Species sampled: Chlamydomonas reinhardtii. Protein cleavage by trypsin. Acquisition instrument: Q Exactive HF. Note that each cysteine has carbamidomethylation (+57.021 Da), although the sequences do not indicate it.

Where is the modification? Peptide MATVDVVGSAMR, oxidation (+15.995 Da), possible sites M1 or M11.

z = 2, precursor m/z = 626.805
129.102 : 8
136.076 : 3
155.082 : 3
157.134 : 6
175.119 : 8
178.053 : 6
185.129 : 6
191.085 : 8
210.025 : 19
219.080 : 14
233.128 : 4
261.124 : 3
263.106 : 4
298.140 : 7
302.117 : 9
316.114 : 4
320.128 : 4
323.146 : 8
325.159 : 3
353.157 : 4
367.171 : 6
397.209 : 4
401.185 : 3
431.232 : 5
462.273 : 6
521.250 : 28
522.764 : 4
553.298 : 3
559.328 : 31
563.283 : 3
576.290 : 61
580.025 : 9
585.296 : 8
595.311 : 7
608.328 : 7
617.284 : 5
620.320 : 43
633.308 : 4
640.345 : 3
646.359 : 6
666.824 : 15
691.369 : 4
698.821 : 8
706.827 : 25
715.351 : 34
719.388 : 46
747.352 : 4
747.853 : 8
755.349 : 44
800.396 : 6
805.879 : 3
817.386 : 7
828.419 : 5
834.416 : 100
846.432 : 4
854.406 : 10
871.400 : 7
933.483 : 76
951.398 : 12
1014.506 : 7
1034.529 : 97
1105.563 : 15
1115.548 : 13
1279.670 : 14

y(8) at 834.416, y(9) at 933.483 and y(10) at 1034.529 will fit M1 but will not fit M11. Site: M1. Peptide: M(ox)ATVDVVGSAMR.

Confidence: very high
Identified fragments:
- 155.082: b(2)-CH4SO
- 175.119: y(1)
- 191.085: a(2)
- 219.080: b(2)
- 302.117: b(3)-H2O
- 320.128: b(3)
- 401.185: b(4)-H2O
- 521.250: y(5)
- 620.320: y(6)
- 719.388: y(7)
- 817.386: y(8)-NH3
- 834.416: y(8)
- 933.483: y(9)
- 1034.529: y(10)
- 1105.563: y(11)